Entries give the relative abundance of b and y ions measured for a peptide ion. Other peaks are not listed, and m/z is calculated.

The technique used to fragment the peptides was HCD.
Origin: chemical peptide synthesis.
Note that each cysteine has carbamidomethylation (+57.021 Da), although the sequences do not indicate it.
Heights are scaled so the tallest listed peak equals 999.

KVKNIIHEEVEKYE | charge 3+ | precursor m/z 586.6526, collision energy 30
148.060: 596 (y1)
228.171: 238 (b2)
311.124: 999 (y2)
348.742: 69 (b6²⁺)
356.266: 64 (b3)
417.271: 742 (b7²⁺)
439.219: 281 (y3)
470.309: 47 (b4)
481.793: 323 (b8²⁺)
531.741: 569 (y8²⁺)
546.314: 350 (b9²⁺)
568.261: 192 (y4)
583.393: 204 (b5)
588.283: 76 (y9²⁺)
595.848: 364 (b10²⁺)
660.370: 847 (b11²⁺)
667.330: 156 (y5)
696.477: 330 (b6)
701.846: 264 (y11²⁺)
724.417: 591 (b12²⁺)
765.894: 953 (y12²⁺)
796.372: 224 (y6)
805.949: 134 (b13²⁺)
815.428: 533 (y13²⁺)
833.536: 94 (b7)
925.415: 292 (y7)
1062.474: 257 (y8)
1091.621: 40 (b9)
1190.689: 69 (b10)
1319.732: 88 (b11)

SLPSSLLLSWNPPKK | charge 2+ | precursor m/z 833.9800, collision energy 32
147.113: 69 (y1)
201.123: 130 (b2)
275.208: 30 (y2)
298.176: 30 (b3)
372.261: 121 (y3)
385.208: 245 (b4)
469.313: 999 (y4)
472.240: 30 (b5)
583.356: 187 (y5)
585.324: 52 (b6)
641.880: 38 (y11²⁺)
685.396: 22 (y12²⁺)
698.408: 65 (b7)
733.922: 577 (y13²⁺)
769.436: 169 (y6)
790.464: 17 (y14²⁺)
811.492: 8 (b8)
856.468: 555 (y7)
969.552: 513 (y8)
1082.636: 348 (y9)
1084.604: 17 (b10)
1195.720: 93 (y10)
1282.752: 113 (y11)
1369.784: 110 (y12)
1466.837: 171 (y13)

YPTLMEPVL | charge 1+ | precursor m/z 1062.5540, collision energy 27
328.223: 249 (y3)
362.171: 131 (b3)
475.255: 95 (b4)
606.296: 206 (b5)
735.338: 999 (b6)
931.459: 228 (b8)

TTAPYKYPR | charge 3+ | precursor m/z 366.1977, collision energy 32
136.589: 6 (y2²⁺)
175.119: 185 (y1)
203.103: 72 (b2)
218.121: 6 (y3²⁺)
272.172: 448 (y2)
282.169: 39 (y4²⁺)
363.700: 87 (y5²⁺)
371.193: 4 (b4)
412.227: 828 (y6²⁺)
435.235: 639 (y3)
447.745: 144 (y7²⁺)
498.269: 13 (y8²⁺)
563.330: 999 (y4)
726.393: 937 (y5)
823.446: 485 (y6)

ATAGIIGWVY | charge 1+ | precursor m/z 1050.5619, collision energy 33
173.092: 101 (b2)
281.150: 173 (y2)
301.151: 973 (b4)
414.235: 999 (b5)
467.229: 106 (y3)
584.340: 277 (b7)
637.334: 68 (y5)
770.420: 331 (b8)
869.488: 233 (b9)